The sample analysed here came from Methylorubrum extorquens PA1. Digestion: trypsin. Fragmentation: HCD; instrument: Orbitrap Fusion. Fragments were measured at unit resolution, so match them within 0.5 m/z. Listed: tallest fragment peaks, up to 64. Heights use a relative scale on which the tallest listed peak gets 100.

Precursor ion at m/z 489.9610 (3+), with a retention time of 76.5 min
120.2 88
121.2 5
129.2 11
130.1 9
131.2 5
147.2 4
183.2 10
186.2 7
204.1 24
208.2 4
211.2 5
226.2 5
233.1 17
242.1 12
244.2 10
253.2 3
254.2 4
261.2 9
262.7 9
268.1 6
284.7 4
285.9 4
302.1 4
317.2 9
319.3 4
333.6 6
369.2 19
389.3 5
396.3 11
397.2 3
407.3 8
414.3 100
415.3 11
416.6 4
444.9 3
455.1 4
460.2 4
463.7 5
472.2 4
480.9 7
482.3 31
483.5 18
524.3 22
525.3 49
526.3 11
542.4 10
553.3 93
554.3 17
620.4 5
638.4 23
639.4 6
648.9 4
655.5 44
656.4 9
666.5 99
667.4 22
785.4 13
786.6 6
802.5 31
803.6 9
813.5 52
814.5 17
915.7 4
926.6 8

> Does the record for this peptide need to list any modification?
No, nothing to report.

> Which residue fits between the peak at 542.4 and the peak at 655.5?
The gap equals 113.1 and corresponds to leucine or isoleucine (L/I), which has a residue mass of 113.1.

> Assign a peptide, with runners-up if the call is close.
* RPDLALFLQPLGK	0.99

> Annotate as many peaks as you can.
y1 147.2
y2 204.1
y3 317.2
y4 414.3
y5 542.4
y6 655.5
y7 802.5
y8 915.7
b2 254.2
b3 369.2
b4 482.3
b4²⁺ 242.1
b5 553.3
b6 666.5
b7 813.5
b7²⁺ 407.3
b8 926.6
y2-H2O 186.2
y4-H2O 396.3
y5-H2O 524.3
y7-NH3 785.4
a2 226.2
a1 or y1-H2O 129.2
y5-NH3 or a5 525.3
y6-NH3 or a6 638.4
immonium F 120.2
y4-H2O iso1 397.2
y4 iso1 415.3
b5 iso1 554.3
b6 iso1 667.4
y7-NH3 iso1 786.6
y7 iso1 803.6
b7 iso1 814.5

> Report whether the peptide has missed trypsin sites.
The peptide contains none.

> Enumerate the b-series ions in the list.
b2, b3, b4, b5, b6, b7 and b8.